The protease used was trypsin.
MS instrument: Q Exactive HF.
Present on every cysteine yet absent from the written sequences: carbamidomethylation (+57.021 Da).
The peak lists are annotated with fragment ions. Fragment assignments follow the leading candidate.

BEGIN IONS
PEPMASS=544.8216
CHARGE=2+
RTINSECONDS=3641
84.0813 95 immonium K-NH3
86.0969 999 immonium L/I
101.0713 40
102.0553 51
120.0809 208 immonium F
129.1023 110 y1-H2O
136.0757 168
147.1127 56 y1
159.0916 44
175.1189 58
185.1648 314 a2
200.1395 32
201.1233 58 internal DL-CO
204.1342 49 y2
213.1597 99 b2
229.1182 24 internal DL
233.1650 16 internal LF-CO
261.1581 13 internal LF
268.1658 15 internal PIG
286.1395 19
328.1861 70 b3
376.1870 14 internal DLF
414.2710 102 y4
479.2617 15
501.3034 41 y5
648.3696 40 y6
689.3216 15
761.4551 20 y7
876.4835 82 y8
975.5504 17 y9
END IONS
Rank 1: IVDLFSPIGK 0.99
Error: +0.8 ppm
Cleavages seen: 8 of 9
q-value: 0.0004
Neutral mass: 1087.629 Da
Order taken from the database: P7-I8